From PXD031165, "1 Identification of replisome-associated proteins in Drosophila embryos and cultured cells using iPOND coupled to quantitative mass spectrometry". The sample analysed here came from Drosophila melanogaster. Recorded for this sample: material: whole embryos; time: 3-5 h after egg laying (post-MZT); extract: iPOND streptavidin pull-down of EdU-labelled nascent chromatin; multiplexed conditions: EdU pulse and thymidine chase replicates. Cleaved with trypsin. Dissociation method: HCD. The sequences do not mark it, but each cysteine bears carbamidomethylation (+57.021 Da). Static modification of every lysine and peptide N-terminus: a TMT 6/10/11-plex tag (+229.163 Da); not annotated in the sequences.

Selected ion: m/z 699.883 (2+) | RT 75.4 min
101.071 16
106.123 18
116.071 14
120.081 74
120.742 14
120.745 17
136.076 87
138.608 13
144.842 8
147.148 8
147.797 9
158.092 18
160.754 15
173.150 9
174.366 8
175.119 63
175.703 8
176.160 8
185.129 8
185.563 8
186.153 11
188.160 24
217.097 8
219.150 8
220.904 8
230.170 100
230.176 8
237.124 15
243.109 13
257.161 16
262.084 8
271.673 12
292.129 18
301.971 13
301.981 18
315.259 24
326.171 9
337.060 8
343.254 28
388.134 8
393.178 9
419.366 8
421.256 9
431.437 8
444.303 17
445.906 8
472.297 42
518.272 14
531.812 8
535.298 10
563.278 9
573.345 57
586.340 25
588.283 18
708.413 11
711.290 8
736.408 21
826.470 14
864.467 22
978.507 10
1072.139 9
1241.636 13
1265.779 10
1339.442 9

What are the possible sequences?
- LETYQNFVR: firm, 99%

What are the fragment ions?
175.119 [y1] | 421.256 [y3] | 535.298 [y4] | 343.254 [b1] | 472.297 [b2] | 573.345 [b3] | 736.408 [b4] | 864.467 [b5] | 978.507 [b6] | 158.092 [y1-NH3] | 257.161 [y2-NH3] | 518.272 [y4-NH3] | 315.259 [a1] | 444.303 [a2] | 708.413 [a4] | 243.109 [int(QN)] | 292.129 [int(YQ)] | 393.178 [int(TYQ)] | 101.071 [Q immonium] | 120.081 [F immonium] | 136.076 [Y immonium] | 230.170 [intact tag]